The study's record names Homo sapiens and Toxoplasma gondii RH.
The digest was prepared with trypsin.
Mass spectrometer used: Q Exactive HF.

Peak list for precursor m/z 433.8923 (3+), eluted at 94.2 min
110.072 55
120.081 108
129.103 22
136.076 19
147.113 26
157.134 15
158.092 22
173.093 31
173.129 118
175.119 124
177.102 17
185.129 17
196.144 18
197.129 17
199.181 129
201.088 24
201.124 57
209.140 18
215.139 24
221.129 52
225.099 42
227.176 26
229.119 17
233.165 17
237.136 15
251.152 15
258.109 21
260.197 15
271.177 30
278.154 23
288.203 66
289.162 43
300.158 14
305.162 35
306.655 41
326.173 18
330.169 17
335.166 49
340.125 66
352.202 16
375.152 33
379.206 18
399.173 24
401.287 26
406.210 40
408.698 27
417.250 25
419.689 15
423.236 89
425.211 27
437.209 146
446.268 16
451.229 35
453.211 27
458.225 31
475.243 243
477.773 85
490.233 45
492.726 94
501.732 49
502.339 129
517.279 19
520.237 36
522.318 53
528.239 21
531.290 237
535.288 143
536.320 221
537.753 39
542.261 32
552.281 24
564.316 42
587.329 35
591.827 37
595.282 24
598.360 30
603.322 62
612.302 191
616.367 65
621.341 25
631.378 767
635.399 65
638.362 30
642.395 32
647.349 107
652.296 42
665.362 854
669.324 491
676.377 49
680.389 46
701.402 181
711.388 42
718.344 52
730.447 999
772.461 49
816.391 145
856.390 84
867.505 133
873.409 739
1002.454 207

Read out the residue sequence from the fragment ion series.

Precursor (3+) at m/z 433.8923: neutral mass 1298.655 Da.

The y series is read from the C-terminus and starts from water plus a proton (19.018):
y1 175.119: +156.101 = R
y2 289.162: +114.043 = N
y3 475.243: +186.081 = W
y4 612.302: +137.059 = H
y5 669.324: +57.022 = G
y6 816.391: +147.067 = F
y7 873.409: +57.018 = G
y8 1002.454: +129.045 = E
Beyond the last y ion, up to the whole peptide (MH+): 297.21 = a gap that this step does not resolve

Result: [297.21 Da]EGFGHWNR, incomplete where a mass is shown.

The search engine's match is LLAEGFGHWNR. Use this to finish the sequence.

297.21 = LLA (calculated 297.205)
The whole peptide comes to 1298.652 Da, against 1298.655 measured.

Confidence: 99%
Assignments:
110.072 imm H
120.081 imm F
158.092 y1-NH3
175.119 y1
199.181 a2
227.176 b2
258.109 int. AEG
289.162 y2
306.655 y4 2+
335.166 y5 2+
408.698 y6 2+
437.209 y7 2+
475.243 y3
492.726 y8-H2O 2+
501.732 y8 2+
528.239 int. FGHW
612.302 y4
652.296 y5-NH3
669.324 y5
816.391 y6
856.390 y7-NH3
873.409 y7
1002.454 y8
Probable second peptide in the scan: LLDSHVETILR/3 at m/z 432.58, with y2 288.203, y3 401.287, y4 502.339, y5 631.378, b6 665.362, y6 730.447, y7 867.505